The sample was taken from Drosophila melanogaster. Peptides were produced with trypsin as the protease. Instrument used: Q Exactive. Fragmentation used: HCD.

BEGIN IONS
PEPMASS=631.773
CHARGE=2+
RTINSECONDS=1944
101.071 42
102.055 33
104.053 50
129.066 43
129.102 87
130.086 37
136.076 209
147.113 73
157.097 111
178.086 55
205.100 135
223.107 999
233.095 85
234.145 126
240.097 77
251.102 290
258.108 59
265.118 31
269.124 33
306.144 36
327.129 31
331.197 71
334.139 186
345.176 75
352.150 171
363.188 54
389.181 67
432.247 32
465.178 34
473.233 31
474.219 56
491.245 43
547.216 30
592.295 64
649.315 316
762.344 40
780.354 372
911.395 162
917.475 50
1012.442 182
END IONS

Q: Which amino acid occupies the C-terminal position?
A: That is lysine (K).

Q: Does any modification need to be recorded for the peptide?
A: None.

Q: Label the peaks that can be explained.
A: immonium Q at 101.071, immonium E at 102.055, immonium M at 104.053, y1-H2O at 129.102, y1-NH3 at 130.086, immonium Y at 136.076, y1 at 147.113, a2 at 223.107, b2-H2O at 233.095, y2 at 234.145, internal QE-H2O at 240.097, b2 at 251.102, internal QE at 258.108, internal YT at 265.118, b3-H2O at 334.139, y3-H2O at 345.176, b3 at 352.150, y3 at 363.188, b4-H2O at 465.178, y4-H2O at 473.233, y4-NH3 at 474.219, y4 at 491.245, y5 at 592.295, y6 at 649.315, y7-H2O at 762.344, y7 at 780.354, y8 at 911.395, y9 at 1012.442

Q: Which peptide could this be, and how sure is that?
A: SYTMMGTQESK
ID confidence: firm, 99%

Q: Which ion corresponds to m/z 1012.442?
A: The identity of the m/z 1012.442 peak is y9: the last 9 residues (TMMGTQESK), charge 1+.

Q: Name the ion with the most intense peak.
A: m/z 223.107 represents a2, namely the first 2 residues (SY), charge 1+, minus CO.

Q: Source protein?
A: Kinesin heavy chain 73, isoform E (Khc-73, A0A0B4KFR5), residues 107 to 117; number of other genes with the same peptide: 1.

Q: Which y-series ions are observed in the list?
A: y1, y2, y3, y4, y5, y6, y7, y8 and y9.